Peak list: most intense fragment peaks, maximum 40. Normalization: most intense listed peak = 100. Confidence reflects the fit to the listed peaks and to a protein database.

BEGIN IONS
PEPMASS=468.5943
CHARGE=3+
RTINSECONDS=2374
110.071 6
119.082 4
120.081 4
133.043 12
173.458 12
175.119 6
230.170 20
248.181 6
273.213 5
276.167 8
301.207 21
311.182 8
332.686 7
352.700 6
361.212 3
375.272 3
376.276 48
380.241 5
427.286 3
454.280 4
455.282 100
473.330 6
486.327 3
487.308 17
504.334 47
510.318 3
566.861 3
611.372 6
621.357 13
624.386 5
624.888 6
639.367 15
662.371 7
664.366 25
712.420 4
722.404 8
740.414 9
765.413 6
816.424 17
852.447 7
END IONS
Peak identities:
b_3	455.282
y_1	376.276
y_2	504.334
y_3	664.366
b_1	301.207
cleaved tag	230.170
y_2-NH3	487.308
b_5	639.367
b_5-H2O	621.357
Imm-C(cam)	133.043
b_6	740.414
b_6-H2O	722.404
y_5	852.447
y_3²⁺	332.686
y_4	765.413
a_5	611.372
a_1	273.213
a_6	712.420
a_3	427.286
y_2-H2O	486.327
Candidates, best first:
* (+229.16)-APGPSTC(+57.02)QK(+229.16): 99%
Molecular formula: C54[13C]8H104N14[15N]2O18S
Calculated mass: 1402.7644 Da
Precursor error: -2.4 ppm
Explained intensity: 76%
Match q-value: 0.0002
Organism: Homo sapiens
Neutral mass: 1402.761 Da

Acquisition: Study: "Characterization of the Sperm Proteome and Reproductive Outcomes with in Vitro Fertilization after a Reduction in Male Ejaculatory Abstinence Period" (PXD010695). Sample source (organism): Homo sapiens. Recorded for this sample: material: sperm from semen; clinical group: normal. Proteins were digested with trypsin. The fragmentation method was HCD, and the measurements were made on Orbitrap Fusion.